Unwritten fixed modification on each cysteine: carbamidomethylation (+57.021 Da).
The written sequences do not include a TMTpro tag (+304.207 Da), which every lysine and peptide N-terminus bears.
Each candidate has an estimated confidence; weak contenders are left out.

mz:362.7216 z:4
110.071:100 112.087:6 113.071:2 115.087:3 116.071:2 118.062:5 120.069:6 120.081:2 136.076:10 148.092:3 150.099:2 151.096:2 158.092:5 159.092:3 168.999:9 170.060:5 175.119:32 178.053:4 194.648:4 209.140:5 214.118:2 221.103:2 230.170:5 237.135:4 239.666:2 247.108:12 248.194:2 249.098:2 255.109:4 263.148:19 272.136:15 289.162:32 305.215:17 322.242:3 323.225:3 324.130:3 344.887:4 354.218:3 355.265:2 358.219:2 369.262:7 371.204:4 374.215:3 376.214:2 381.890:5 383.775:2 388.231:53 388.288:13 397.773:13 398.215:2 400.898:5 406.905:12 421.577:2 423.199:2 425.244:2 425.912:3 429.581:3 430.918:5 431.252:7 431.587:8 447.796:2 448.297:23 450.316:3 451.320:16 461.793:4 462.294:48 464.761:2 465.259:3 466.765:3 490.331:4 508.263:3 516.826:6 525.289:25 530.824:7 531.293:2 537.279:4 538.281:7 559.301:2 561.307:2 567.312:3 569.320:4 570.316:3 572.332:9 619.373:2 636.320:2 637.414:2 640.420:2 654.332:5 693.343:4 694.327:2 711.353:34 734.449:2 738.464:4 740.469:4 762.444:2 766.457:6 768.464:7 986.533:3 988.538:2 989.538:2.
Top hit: KGEHVNR, 99%
Calculated mass: 1446.8552 Da; Mass error: +1.4 ppm; Bond coverage: 6 of 6; From protein: E3 ubiquitin-protein ligase RNF213 (Rnf213, E9Q555); Position in protein: 444-450; Taxon: Mus musculus; Observed mass: 1446.857 Da; Order not shown by the fragments: none
Fragment matches:
110.07  imm. H
388.23  y3
462.29  b3(2+)
711.35  y6
289.16  y2
175.12  y1
525.29  y4
263.15  y4(2+)
305.22  cleaved tag
272.14  y2-17
397.77  b2(2+)
530.82  b4(2+)
369.26  b1(2+)
112.09  imm. R-17
654.33  y5
158.09  y1-17
209.14  int HV-28
371.20  y3-17
237.14  int HV
693.34  y6-18
508.26  y4-17
324.13  int GEH
354.22  b4(3+)
694.33  y6-17
636.32  y5-18
358.22  prec-18(4+)
423.20  int GEHV
214.12  int VN

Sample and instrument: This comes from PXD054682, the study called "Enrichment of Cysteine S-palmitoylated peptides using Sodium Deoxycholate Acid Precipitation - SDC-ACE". The study's record names Acyrthosiphon pisum and Mus musculus. Sample conditions: material: tissue membrane protein fraction (pooled TMT mix of six tissues); tmt channels: kidney, heart, brain, liver, brown adipose tissue, white adipose tissue (2 replicates each), tissue mixture; extract: SDC-ACE enriched de-palmitoylated peptides; method: TMTpro labelling, high pH RP fractionation, Orbitrap Exploris 480, HCD; fraction: high pH fraction 05. Proteolytic enzyme: trypsin. The technique used to fragment the peptides was HCD.